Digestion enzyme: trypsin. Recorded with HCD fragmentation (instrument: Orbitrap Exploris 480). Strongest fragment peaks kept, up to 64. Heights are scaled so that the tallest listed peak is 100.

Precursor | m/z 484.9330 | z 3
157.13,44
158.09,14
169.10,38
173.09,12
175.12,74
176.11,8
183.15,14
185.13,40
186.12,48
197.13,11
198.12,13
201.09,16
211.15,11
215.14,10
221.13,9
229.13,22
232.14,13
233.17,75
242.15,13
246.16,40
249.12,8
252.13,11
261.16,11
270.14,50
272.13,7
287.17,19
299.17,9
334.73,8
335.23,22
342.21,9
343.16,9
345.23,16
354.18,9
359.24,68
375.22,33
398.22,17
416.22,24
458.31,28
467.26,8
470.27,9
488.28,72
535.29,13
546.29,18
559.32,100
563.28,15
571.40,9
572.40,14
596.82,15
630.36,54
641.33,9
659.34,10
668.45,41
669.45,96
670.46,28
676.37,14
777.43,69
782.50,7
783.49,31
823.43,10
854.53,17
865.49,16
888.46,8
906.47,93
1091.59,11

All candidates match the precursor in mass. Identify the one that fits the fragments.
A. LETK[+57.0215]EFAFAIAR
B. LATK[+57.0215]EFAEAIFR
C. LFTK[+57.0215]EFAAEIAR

The answer is C, LFTK[+57.0215]EFAAEIAR.

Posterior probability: 90%
Fragment annotation:
175.12 y1
246.16 y2
359.24 y3
488.28 y4
559.32 y5
630.36 y6
777.43 y7
906.47 y8
1091.59 y9
546.29 y9²⁺
596.82 y10²⁺
261.16 b2
676.37 b5
823.43 b6
158.09 y1-NH3
229.13 y2-NH3
342.21 y3-NH3
470.27 y4-H2O
888.46 y8-H2O
659.34 b5-NH3
233.17 a2
157.13 internal-IA-CO
173.09 internal-AE-CO
185.13 internal-IA
201.09 internal-AE
221.13 internal-FT-CO
249.12 internal-FT
272.13 internal-AAE
287.17 internal-TK[+57.0215]
563.28 internal-FTK[+57.0215]E